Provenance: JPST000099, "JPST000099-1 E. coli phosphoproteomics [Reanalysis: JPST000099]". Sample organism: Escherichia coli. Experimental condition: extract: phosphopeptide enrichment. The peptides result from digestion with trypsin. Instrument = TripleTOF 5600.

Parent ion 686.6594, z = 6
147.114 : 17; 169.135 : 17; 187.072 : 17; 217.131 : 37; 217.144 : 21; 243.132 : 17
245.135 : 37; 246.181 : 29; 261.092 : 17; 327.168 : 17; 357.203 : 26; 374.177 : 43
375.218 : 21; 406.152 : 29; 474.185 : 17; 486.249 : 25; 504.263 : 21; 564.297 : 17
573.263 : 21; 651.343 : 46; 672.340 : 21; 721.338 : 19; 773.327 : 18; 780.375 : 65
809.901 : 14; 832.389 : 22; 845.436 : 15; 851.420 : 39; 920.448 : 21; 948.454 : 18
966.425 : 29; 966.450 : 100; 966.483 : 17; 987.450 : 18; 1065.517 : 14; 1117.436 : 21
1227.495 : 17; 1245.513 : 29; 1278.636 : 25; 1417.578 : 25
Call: LMEIAQQQHAQQQTAGADASANNAKDDDVVDAEFEEVK [90%]
Formula: C170H268N50O67S
Precursor mass error: +7.4 ppm
Backbone bonds with an ion: 12 of 37
Precursor neutral mass: 4113.913 Da
Order taken from the database: L1-M2, I4-Q11, Q12-V29
Fragment ions:
147.114 : 17 <y1>; 169.135 : 17 <unknown>; 187.072 : 17 <internal AD>; 217.131 : 37 <unknown>; 217.144 : 21 <unknown>; 243.132 : 17 <unknown>
245.135 : 37 <b2>; 246.181 : 29 <y2>; 261.092 : 17 <internal ME>; 327.168 : 17 <unknown>; 357.203 : 26 <unknown>; 374.177 : 43 <b3>
375.218 : 21 <y3>; 406.152 : 29 <unknown>; 474.185 : 17 <internal KDDD>; 486.249 : 25 <y4-H2O>; 504.263 : 21 <y4>; 564.297 : 17 <unknown>
573.263 : 21 <unknown>; 651.343 : 46 <y5>; 672.340 : 21 <unknown>; 721.338 : 19 <unknown>; 773.327 : 18 <unknown>; 780.375 : 65 <y6>
809.901 : 14 <b14-NH3++>; 832.389 : 22 <unknown>; 845.436 : 15 <unknown>; 851.420 : 39 <y7>; 920.448 : 21 <unknown>; 948.454 : 18 <y8-H2O>
966.425 : 29 <unknown>; 966.450 : 100 <y8>; 966.483 : 17 <unknown>; 987.450 : 18 <unknown>; 1065.517 : 14 <y9>; 1117.436 : 21 <unknown>
1227.495 : 17 <unknown>; 1245.513 : 29 <unknown>; 1278.636 : 25 <b11>; 1417.578 : 25 <unknown>